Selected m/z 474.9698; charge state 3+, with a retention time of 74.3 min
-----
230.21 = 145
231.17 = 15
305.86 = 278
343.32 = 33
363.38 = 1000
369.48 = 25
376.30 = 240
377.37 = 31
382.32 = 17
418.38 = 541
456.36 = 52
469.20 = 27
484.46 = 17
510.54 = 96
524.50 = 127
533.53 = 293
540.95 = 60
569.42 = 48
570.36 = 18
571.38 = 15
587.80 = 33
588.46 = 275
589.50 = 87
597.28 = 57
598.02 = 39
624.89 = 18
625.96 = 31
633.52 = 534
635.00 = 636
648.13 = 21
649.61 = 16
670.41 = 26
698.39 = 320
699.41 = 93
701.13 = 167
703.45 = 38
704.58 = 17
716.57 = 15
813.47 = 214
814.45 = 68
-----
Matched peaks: y4²⁺ = 363.38; b5²⁺ = 418.38; b4 = 698.39; y3 = 588.46; y1 = 376.30; b7²⁺ = 524.50; b4 iso1 = 699.41; y3 iso1 = 589.50; y7²⁺ = 540.95; b2 = 456.36; b3 = 569.42; b1 = 343.32; y1 iso1 = 377.37; prec-H2O³⁺ = 469.20
Call: [TMT6plex]-LLLEDLVK[TMT6plex] + a sodium ion in place of a proton (+21.982 Da) (site open) - 90%
Taxon: Homo sapiens
Observed mass: 1421.888 Da

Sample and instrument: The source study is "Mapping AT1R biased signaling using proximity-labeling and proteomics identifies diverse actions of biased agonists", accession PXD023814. Sample species: Homo sapiens. Sample conditions: material: cells (streptavidin-enriched proximity-labeled proteins); genotype: doxycycline-inducible AT1R-APEX overexpression; extract: biotin-streptavidin enrichment; method: TMT multiplexed labeling, Orbitrap. Digestion enzyme: trypsin. Fragmentation used: CID. Low-resolution MS/MS; allow 0.5 m/z on fragment masses.